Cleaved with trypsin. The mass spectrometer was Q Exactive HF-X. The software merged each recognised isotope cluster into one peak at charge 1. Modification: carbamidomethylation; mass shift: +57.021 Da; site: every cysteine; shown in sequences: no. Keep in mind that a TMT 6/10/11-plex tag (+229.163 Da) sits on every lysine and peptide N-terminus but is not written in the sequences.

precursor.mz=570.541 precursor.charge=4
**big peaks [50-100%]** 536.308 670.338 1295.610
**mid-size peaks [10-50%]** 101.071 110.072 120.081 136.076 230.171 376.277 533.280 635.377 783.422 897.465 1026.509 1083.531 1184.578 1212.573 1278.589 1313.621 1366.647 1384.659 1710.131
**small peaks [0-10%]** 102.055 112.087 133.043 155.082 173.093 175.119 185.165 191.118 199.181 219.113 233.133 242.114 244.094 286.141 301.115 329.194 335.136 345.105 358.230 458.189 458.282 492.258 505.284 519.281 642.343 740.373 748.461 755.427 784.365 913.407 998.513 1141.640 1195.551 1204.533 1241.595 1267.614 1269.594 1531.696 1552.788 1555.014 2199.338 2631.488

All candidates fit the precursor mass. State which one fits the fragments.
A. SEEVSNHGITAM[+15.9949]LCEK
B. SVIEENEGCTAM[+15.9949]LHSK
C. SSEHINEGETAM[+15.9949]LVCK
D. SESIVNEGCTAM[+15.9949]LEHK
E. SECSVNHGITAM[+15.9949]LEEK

SSEHINEGETAM[+15.9949]LVCK, labeled C.

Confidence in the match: high
What each peak is:
102.055: imm(E)
110.072: imm(H)
133.043: imm(C(cam))
155.082: int. TA-H2O
173.093: int. TA
230.171: intact tag
244.094: int. NE
301.115: int. NEG
376.277: y1
505.284: a3
519.281: y2-NH3
533.280: b3
536.308: y2
635.377: y3
642.343: a4
670.338: b4
748.461: y4
755.427: a5
783.422: b5
897.465: b6
998.513: a7
1026.509: b7
1083.531: b8
1184.578: a9
1195.551: b9-NH3
1212.573: b9
1295.610: b10-H2O
1313.621: b10
1366.647: b11-H2O
1384.659: b11
1531.696: b12